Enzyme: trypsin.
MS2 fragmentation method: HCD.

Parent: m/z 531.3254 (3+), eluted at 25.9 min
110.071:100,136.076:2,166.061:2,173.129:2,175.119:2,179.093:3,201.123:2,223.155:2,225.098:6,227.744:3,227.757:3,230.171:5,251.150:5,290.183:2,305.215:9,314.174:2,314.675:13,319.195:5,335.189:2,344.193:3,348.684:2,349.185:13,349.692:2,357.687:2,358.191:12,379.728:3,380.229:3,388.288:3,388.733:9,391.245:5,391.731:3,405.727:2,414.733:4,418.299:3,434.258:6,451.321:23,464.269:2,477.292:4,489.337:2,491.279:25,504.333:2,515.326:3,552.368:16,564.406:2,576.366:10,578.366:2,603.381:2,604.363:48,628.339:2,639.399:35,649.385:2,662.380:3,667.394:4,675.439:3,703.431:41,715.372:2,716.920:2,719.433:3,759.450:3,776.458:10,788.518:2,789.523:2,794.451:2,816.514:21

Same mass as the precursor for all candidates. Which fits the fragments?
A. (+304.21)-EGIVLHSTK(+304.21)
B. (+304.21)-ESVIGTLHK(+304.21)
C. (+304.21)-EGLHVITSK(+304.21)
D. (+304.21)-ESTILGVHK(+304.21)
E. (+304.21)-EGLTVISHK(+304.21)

Best fit: A

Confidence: almost certain
Peak assignments:
110.071  imm(H)
604.363  b3
703.431  b4
639.399  y3
491.279  b2
451.321  y1
816.514  b5
552.368  y2
576.366  a3
776.458  y4
305.215  cleaved tag
388.733  y4²⁺
225.098  HS internal
434.258  b1
251.150  LH internal
477.292  b6²⁺
379.728  y4-H2O²⁺
675.439  a4
788.518  a5
223.155  LH-CO internal